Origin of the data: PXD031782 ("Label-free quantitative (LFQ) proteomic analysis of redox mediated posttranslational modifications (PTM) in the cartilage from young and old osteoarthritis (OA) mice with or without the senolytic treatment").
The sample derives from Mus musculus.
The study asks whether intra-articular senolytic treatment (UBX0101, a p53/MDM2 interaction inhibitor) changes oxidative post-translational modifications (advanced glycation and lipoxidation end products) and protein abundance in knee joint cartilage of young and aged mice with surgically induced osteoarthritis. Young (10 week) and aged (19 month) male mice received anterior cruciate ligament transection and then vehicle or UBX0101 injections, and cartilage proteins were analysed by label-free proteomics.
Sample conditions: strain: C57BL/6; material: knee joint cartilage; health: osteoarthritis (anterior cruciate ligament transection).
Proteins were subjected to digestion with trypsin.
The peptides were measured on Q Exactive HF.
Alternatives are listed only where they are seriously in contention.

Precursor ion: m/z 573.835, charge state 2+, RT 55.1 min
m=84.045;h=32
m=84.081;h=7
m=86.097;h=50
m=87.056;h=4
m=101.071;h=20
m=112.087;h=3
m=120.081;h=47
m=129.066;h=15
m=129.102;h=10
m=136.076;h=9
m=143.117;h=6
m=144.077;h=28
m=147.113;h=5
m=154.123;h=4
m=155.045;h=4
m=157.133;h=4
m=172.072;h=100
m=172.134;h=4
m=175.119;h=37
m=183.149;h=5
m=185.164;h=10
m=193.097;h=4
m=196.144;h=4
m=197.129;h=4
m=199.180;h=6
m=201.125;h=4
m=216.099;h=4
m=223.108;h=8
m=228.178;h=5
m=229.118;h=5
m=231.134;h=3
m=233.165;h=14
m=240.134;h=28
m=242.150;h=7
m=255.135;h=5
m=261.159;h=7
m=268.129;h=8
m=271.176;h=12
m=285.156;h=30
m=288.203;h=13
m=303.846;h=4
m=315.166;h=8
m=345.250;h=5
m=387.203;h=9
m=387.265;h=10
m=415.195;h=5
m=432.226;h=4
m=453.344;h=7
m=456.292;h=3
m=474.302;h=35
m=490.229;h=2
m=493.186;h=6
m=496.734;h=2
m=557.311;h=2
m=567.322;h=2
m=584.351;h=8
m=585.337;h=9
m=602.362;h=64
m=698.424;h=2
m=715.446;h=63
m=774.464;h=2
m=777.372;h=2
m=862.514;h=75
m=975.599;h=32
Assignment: [Carbamyl]-QIFIQSVIR [probable, 85%]
PTMs: carbamylation on the N-terminus
Monoisotopic mass: 1145.6557 Da
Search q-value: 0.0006
Protein: Chitinase-like protein 3 (Chil3, O35744)
Protein positions: 117-125
Species: Mus musculus
Peak identities:
172.072 b1
862.514 y7
602.362 y5
715.446 y6
86.097 Imm-L/I
120.081 Imm-F
175.119 y1
474.302 y4
84.045 Imm-Q-NH3
975.599 y8
285.156 b2
144.077 a1
101.071 Imm-Q
233.165 internal IF-CO
288.203 y2
271.176 y2-NH3
585.337 y5-NH3
268.129 b2-NH3
584.351 y5-H2O
315.166 internal QSV
261.159 internal IF
242.150 internal IQ
415.195 b3-NH3
432.226 b3
216.099 internal QS
112.087 Imm-R-NH3
456.292 y4-H2O
698.424 y6-NH3